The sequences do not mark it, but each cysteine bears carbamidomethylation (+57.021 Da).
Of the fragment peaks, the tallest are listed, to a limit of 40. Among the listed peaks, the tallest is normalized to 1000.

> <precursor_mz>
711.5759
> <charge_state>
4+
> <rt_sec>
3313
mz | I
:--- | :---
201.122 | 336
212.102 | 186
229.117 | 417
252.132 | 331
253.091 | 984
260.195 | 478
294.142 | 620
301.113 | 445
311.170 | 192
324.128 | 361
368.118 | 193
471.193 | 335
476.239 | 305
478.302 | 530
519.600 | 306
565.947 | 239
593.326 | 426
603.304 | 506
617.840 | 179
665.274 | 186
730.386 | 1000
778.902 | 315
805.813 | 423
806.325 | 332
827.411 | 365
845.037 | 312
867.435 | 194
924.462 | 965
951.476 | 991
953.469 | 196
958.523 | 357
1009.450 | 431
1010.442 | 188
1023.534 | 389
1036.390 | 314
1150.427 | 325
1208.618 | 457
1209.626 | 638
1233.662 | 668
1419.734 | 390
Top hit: NPVDDHQNDDHHDAPIVGHHDAFLK (near certain)
Formula: C122H175N39O41
Precursor mass error: -2.2 ppm
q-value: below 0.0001
Observed mass: 2842.274 Da
Order not fixed by the main ion series: N1-P2, D4-Q7, N8-D10, D13-A14, P15-I16, A22-F23, L24-K25
Peaks accounted for:
b_2	212.102
DH internal	253.091
y_2	260.195
b_3-NH3	294.142
b_3	311.170
HDA internal	324.128
DDH internal	368.118
HDAF internal	471.193
y_4	478.302
y_14+++	519.600
y_5	593.326
y_6	730.386
y_14++	778.902
b_14++	805.813
b_7	806.325
y_22+++	845.037
y_7	867.435
y_8	924.462
y_9	1023.534
b_10	1150.427
y_11	1233.662
y_13	1419.734

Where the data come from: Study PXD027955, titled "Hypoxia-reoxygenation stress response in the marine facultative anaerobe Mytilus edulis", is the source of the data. Organism(s): Mytilus edulis. Conditions of this sample: material: digestive gland mitochondria; extract: phosphoprotein enrichment; treatment: normoxic control. Protease used: trypsin. What were the spectra measured on? Q Exactive.